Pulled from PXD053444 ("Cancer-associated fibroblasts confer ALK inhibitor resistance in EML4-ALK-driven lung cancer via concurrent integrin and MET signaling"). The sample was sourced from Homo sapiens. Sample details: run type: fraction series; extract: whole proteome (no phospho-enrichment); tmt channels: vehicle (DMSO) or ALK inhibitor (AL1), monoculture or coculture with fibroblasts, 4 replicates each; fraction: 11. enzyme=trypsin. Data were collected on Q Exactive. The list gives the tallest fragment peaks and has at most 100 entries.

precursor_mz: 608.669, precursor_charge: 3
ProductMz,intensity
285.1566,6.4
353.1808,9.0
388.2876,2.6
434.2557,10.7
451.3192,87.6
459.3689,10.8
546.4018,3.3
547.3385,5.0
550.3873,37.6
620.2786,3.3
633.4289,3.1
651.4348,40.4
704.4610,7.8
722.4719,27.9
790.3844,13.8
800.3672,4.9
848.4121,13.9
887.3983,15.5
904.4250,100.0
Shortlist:
* NGLSRDFNPTATVK[TMTpro]	very high
Calculated monoisotopic mass: 1822.9862 Da
Protein: Hexokinase-1 (HK1, P19367)
Location: 49-62
Taxon: Homo sapiens
Measured neutral mass: 1822.985 Da
Residues whose order the peaks leave open: N1-L3, S4-F7, P9-T10
What each peak is: 451.3192 [y1]; 550.3873 [y2]; 651.4348 [y3]; 722.4719 [y4]; 285.1566 [b3]; 790.3844 [b7]; 904.4250 [b8]; 633.4289 [y3-H2O]; 704.4610 [y4-H2O]; 887.3983 [b8-NH3]